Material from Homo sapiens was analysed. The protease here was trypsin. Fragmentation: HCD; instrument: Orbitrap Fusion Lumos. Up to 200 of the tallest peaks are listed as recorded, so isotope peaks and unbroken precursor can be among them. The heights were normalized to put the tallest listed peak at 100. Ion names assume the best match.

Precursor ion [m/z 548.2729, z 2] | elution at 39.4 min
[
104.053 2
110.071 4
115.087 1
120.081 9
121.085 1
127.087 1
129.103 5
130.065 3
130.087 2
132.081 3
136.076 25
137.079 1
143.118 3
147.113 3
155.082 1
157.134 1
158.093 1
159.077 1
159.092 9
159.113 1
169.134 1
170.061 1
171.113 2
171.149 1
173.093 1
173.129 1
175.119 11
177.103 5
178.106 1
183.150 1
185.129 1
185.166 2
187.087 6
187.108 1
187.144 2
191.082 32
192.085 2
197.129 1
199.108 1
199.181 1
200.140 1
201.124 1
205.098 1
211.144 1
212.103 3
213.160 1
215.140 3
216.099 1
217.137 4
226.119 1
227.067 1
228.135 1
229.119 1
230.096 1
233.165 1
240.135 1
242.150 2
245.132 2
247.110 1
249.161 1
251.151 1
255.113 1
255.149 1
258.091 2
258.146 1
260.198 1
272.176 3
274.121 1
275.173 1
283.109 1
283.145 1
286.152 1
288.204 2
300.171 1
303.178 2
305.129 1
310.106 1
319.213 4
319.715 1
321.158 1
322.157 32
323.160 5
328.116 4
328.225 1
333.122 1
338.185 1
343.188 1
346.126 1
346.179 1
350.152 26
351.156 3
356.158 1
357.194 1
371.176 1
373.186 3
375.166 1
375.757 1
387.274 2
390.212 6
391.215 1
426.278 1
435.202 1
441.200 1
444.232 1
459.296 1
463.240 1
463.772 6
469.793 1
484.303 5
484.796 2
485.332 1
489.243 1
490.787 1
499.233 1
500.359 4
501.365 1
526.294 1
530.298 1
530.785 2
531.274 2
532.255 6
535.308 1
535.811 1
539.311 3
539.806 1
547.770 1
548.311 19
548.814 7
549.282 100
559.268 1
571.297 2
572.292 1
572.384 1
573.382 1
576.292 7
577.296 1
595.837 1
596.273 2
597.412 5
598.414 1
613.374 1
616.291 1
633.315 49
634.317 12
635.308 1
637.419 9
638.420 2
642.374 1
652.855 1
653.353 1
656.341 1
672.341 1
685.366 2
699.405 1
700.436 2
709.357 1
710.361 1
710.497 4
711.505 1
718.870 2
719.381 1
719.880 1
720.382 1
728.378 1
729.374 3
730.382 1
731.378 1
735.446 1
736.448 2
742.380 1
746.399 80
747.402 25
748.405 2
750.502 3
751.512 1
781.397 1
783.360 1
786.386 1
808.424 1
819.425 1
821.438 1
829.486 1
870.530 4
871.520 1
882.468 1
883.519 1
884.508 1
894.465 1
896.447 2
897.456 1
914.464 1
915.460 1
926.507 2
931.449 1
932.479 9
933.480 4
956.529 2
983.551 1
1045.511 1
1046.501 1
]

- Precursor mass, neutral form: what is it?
  (m/z − 1.00728) × 2 = 1094.531 Da.

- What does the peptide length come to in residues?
  8 residues in total.

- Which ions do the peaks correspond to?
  [(136.076, "immonium Y"), (137.079, "immonium Y 13C"), (143.118, "int(LG-CO)"), (158.093, "y1-NH3"), (159.092, "immonium W"), (171.113, "int(LG)"), (175.119, "y1"), (216.099, "int(SQ)"), (272.176, "int(WL-CO)"), (274.121, "int(WS)"), (286.152, "y2-NH3"), (300.171, "int(WL)"), (303.178, "y2"), (322.157, "a2"), (323.160, "a2 13C"), (350.152, "b2"), (351.156, "b2 13C"), (357.194, "int(WLG)"), (373.186, "y3-NH3"), (390.212, "y3"), (391.215, "y3 13C"), (463.240, "b3"), (559.268, "y4-NH3"), (576.292, "y4"), (577.296, "y4 13C"), (616.291, "y5-NH3"), (633.315, "y5"), (634.317, "y5 13C"), (729.374, "y6-NH3"), (730.382, "y6-NH3 13C"), (731.378, "y6-NH3 13C2"), (746.399, "y6"), (747.402, "y6 13C"), (748.405, "y6 13C2"), (914.464, "y7-H2O"), (915.460, "y7-NH3"), (932.479, "y7"), (933.480, "y7 13C")]

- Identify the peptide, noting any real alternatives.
  YWLGWSQR, 99%